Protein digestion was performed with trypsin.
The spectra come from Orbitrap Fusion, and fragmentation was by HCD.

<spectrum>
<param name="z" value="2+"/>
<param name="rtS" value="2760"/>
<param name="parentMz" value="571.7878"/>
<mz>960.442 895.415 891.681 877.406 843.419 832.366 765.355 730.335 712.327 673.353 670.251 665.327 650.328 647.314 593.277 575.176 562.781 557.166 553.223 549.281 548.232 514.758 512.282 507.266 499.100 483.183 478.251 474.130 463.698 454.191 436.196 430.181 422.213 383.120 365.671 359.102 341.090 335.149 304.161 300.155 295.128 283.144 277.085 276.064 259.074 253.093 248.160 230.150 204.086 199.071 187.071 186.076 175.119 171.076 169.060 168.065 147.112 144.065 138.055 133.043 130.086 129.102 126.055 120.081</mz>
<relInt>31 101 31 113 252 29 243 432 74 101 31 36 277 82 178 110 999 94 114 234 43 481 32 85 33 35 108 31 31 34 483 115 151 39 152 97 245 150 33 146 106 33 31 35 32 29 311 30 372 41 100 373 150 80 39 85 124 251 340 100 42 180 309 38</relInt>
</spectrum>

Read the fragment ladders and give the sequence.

Precursor: m/z 571.7878; charge: 2+; neutral mass: 1141.561 Da.

The y series goes from the C-terminus, and its starting value is water plus a proton (19.018):
y1 147.112: +128.094 = K
y2 248.160: +101.048 = T
y4 478.251: +230.091 = tentatively E + T, or M + V, order unknown
y5 593.277: +115.026 = D
y6 730.335: +137.058 = H
y7 843.419: +113.084 = L/I
Between the last y ion and the whole peptide (MH+): 299.15 = tentatively L/I + W, order unknown

Stepping through the b ions from the N-terminus, beginning from a proton (1.007):
b(n) 187.071: +186.064 = tentatively W, or A + D, or E + G, order unknown
b(n) 300.155: +113.084 = L/I
b(n) 665.327: +365.172 = residues not identified by this step
b(n) 895.415: +230.088 = tentatively E + T, order unknown
Whole peptide (MH+, less water) minus the last b ion: 229.14 = tentatively K + T, order unknown

From these steps alone: [186.064]LLHD[230.088]TK. L = Leu or Ile.

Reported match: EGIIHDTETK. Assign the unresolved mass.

EG weighs 186.064, for the gap of 186.064.
TE weighs 230.090, for the gap of 230.088.
The whole peptide comes to 1141.562 Da, against 1141.561 measured.

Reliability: 0.99
Explained peaks:
y1-H2O+	129.102
y1-NH3+	130.086
y1+	147.112
b2-H2O+	169.060
b2+	187.071
y2-H2O+	230.150
y2+	248.160
b3+	300.155
y6++	365.671
y7++	422.213
y4+	478.251
HDTE internal	483.183
y9++	507.266
precursor-H2O++	562.781
y5+	593.277
b6-H2O+	647.314
b6+	665.327
y6-H2O+	712.327
y6+	730.335
y7+	843.419
b8-H2O+	877.406
b8+	895.415